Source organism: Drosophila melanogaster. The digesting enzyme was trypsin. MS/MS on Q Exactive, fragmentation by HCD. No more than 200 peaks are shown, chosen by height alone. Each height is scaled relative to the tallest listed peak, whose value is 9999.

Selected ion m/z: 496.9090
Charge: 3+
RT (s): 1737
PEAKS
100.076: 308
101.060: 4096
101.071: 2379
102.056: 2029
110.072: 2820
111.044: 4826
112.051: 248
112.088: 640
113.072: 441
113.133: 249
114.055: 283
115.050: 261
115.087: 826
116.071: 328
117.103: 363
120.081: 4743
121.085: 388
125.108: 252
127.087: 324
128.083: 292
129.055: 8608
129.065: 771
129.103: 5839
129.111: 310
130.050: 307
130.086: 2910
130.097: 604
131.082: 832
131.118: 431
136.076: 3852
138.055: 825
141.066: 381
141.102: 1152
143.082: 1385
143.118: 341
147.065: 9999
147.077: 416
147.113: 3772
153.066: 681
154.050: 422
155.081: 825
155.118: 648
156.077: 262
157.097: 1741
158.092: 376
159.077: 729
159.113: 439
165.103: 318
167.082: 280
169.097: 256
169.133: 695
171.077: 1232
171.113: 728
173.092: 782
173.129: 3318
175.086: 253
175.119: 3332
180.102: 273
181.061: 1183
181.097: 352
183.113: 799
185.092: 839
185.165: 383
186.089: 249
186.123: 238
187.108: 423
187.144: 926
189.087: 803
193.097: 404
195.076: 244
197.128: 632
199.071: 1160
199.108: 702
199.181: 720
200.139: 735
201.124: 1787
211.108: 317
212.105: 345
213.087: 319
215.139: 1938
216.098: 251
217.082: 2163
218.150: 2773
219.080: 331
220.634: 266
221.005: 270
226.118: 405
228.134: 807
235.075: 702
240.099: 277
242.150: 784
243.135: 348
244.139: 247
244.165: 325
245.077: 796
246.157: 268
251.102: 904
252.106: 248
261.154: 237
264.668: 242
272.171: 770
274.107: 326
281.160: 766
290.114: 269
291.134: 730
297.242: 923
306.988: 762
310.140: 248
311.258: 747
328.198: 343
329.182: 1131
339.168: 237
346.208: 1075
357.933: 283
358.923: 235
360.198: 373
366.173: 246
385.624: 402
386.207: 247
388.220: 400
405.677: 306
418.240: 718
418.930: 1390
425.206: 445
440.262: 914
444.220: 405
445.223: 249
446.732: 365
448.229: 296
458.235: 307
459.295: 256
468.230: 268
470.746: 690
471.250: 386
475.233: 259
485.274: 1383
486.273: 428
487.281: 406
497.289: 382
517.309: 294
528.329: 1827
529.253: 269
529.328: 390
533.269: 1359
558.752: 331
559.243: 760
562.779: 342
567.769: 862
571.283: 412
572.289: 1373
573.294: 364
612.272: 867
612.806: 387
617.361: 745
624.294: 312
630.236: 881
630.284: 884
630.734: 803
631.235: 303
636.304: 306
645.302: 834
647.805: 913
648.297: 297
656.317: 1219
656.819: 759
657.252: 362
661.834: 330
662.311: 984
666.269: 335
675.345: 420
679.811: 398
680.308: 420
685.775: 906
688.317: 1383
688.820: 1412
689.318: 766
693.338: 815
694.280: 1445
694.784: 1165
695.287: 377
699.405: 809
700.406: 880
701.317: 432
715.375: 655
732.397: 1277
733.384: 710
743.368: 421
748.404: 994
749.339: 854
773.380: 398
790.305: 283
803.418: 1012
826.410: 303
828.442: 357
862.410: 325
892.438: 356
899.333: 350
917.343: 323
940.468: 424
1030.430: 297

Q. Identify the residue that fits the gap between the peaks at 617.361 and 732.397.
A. Gap of 115.036 observed, consistent with residue mass 115.027 for aspartate (D).

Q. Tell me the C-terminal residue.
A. Lysine (K)

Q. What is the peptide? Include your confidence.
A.
* LSM[Oxidation]SNHADGTIQAK | 99%

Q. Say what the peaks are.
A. 101.07 -> imm(Q); 110.07 -> imm(H); 129.10 -> y1-18; 130.09 -> y1-17; 147.11 -> y1; 173.13 -> a2; 183.11 -> b2-18; 200.14 -> y2-18; 201.12 -> b2; 218.15 -> y2; 328.20 -> y3-18; 329.18 -> y3-17; 346.21 -> y3; 459.30 -> y4; 470.75 -> y9^2+; 471.25 -> y9^2+ M+1; 571.28 -> y11^2+; 617.36 -> y6; 656.32 -> y13-64^2+; 656.82 -> y13-64^2+ M+1; 679.81 -> y13-17^2+; 680.31 -> y13-17^2+ M+1; 688.32 -> y13^2+; 688.82 -> y13^2+ M+1; 689.32 -> y13^2+ M+2; 732.40 -> y7; 803.42 -> y8; 1030.43 -> b10